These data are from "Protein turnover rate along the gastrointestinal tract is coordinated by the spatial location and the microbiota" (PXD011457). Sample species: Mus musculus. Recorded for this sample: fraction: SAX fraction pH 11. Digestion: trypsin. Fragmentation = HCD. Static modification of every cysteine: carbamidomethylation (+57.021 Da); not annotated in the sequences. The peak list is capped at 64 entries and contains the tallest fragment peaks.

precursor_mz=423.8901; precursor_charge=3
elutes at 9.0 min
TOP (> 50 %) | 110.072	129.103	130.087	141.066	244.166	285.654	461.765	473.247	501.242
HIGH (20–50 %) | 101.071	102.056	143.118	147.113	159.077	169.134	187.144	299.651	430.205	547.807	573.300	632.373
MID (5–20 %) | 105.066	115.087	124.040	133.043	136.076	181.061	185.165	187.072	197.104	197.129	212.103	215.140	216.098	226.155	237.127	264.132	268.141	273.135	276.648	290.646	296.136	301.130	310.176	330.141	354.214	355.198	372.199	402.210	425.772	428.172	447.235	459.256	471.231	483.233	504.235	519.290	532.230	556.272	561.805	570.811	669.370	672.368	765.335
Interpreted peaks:
m/z 147.113: y1 +K
m/z 244.166: y2 +P
m/z 459.256: y4 +SQ
m/z 573.300: y5 +N
m/z 672.368: y6 +V
m/z 430.205: b4
m/z 501.242: b5 +A
m/z 299.651: b6++ +P
m/z 129.103: y1-H2O
m/z 130.087: y1-NH3
m/z 226.155: y2-H2O
m/z 354.214: y3-H2O
m/z 355.198: y3-NH3
m/z 556.272: y5-NH3
m/z 197.104: b2-NH3
m/z 483.233: b5-H2O
m/z 290.646: b6-H2O++
m/z 402.210: a4
m/z 473.247: a5
m/z 330.141: internal NSQ
m/z 101.071: imm(Q)
m/z 102.056: imm(E)
Assignment: GRESAPVNSQPK
Confidence in the match: 99%
Formula: C52H88N18O19; Monoisotopic mass: 1268.6473 Da; Matched intensity: 47%; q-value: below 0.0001; Source protein: Breast carcinoma-amplified sequence 1 homolog (Bcas1, Q80YN3); Taxon: Mus musculus; Measured neutral mass: 1268.648 Da